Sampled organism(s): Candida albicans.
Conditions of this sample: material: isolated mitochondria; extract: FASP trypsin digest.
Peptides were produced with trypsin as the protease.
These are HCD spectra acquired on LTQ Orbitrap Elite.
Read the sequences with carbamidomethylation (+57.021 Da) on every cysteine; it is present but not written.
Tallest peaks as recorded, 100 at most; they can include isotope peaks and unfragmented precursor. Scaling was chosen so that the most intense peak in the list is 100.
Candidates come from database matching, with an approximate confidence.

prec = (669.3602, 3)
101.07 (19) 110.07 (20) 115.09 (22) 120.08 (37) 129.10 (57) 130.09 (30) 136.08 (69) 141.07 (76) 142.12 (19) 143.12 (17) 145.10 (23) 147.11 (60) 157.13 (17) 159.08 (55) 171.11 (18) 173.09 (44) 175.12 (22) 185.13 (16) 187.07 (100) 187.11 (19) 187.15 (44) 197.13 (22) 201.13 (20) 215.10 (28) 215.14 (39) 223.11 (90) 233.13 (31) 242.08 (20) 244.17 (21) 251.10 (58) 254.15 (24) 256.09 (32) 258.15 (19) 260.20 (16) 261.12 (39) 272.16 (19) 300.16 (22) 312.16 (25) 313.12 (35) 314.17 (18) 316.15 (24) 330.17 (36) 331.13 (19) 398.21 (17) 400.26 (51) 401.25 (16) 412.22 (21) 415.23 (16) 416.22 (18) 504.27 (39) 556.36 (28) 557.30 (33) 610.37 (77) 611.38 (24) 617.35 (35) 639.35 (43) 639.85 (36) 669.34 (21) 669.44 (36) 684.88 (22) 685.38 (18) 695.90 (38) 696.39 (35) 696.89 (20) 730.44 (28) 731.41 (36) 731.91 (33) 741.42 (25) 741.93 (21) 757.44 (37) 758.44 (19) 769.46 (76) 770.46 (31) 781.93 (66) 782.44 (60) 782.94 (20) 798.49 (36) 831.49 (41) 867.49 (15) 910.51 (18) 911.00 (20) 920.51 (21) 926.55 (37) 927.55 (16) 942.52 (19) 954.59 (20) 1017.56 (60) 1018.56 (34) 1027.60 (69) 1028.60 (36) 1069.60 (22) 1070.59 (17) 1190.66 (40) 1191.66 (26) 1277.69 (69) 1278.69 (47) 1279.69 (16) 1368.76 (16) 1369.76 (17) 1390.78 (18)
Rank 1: ADSGLTALSYTQELRPGVK
Confidence: 99%
Formula: C87H144N24O30; Calculated mass: 2005.0480 Da; Bond coverage: 13 of 18; Protein match: Mitochondrial outer membrane protein porin (POR1, P83781); Measured neutral mass: 2005.059 Da; Peptide ends: one end was not made by the enzyme; Order taken from the database: A1-D2, S3-G4, E13-L14, P16-V18
Peaks accounted for:
147.11 y1
400.26 y4
556.36 y5
798.49 y7
926.55 y8
1027.60 y9
1190.66 y10
1277.69 y11
639.35 y11 2+
1390.78 y12
695.90 y12 2+
731.41 y13 2+
781.93 y14 2+
910.51 y17 2+
187.07 b2
331.13 b4
129.10 y1-H2O
130.09 y1-NH3
256.09 b3-H2O
313.12 b4-H2O
159.08 a2
254.15 internal PGV
258.15 internal SGL
272.16 internal GLT
101.07 imm. Q
136.08 imm. Y
639.85 y11 2+ iso1
696.39 y12 2+ iso1
696.89 y12 2+ iso2
731.91 y13 2+ iso1
782.44 y14 2+ iso1
782.94 y14 2+ iso2
927.55 y8 iso1
1028.60 y9 iso1
1191.66 y10 iso1
1278.69 y11 iso1
1279.69 y11 iso2